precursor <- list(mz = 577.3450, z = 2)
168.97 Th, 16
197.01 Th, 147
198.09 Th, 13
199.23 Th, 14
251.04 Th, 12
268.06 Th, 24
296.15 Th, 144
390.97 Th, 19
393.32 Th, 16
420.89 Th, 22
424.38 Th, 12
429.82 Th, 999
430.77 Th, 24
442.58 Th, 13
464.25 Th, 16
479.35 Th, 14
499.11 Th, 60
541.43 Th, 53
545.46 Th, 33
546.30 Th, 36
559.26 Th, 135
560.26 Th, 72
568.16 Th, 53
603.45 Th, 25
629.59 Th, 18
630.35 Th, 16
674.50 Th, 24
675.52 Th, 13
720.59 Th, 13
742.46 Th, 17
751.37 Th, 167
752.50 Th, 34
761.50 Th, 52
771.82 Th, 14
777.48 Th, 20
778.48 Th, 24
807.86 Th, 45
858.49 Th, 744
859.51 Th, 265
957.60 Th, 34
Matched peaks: {"y5": 603.45, "y6": 674.50, "y7": 761.50, "y8": 858.49, "y8 2+": 429.82, "y9": 957.60, "b2": 197.01, "b3": 296.15, "y8-H2O 2+": 420.89, "a3": 268.06, "y6 iso1": 675.52, "y8 iso1": 859.51}
Ranked matches:
1. [+26.0157]-IGVPSATEIIK, 85%
2. none of these, 15%
PTMs: an acetaldehyde adduct on the N-terminus
Bond coverage: 5 of 10
Measured neutral mass: 1152.675 Da
Order taken from the database: I1-G2, T7-K11

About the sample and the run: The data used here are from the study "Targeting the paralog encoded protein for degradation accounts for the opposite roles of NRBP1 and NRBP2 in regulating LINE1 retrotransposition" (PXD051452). Sampled organism(s): Homo sapiens. The sample: strain: MCF-7; material: cells; extract: immunoprecipitate, in-gel trypsin digest. Proteolysis: trypsin. Fragment m/z values are accurate only to about 0.5.